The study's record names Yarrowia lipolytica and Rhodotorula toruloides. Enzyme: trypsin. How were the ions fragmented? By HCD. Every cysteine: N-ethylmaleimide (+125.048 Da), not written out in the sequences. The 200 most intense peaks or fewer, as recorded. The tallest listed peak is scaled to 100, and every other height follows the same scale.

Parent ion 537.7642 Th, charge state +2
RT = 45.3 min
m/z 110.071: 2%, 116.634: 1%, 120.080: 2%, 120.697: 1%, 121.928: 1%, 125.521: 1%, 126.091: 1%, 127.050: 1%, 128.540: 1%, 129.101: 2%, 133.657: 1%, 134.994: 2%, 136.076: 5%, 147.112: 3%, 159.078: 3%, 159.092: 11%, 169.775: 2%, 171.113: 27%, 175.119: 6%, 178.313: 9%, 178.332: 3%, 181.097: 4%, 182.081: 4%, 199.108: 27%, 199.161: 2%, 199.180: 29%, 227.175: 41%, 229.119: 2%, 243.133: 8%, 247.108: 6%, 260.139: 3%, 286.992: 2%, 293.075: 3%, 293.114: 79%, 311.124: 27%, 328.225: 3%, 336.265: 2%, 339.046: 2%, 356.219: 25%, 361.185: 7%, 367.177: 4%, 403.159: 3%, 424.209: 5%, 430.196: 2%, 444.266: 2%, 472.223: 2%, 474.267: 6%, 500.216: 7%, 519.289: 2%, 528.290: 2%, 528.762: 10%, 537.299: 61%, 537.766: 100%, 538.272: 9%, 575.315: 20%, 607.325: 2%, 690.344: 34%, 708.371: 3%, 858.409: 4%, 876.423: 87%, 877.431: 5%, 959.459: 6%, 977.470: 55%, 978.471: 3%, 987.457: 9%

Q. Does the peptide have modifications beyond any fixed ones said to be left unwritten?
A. No, nothing to report.

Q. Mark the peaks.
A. 175.119 is y1, 361.185 is y3, 474.267 is y4, 575.315 is y5, 690.344 is y6, 876.423 is y7, 977.470 is y8, 199.108 is b2, 500.216 is b4, 858.409 is y7-H2O, 430.196 is y7-NH3++, 959.459 is y8-H2O, 181.097 is b2-H2O, 367.177 is b3-H2O, 171.113 is a2, 472.223 is a4, 528.762 is parent-H2O++, 537.766 is parent++, 403.159 is int TWD, 159.092 is Imm-W, 538.272 is parent++ isotope, 877.431 is y7 isotope, 978.471 is y8 isotope

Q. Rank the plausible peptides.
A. PTWDTLGER [very strong]

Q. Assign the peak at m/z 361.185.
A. The ion y3 accounts for m/z 361.185: the last 3 residues (GER), charge 1+.

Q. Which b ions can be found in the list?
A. b2 and b4.

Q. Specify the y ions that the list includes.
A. y1, y3, y4, y5, y6, y7 and y8.

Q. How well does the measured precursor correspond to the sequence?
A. Referenced to the computed m/z of 537.7644, the error is -0.3 ppm.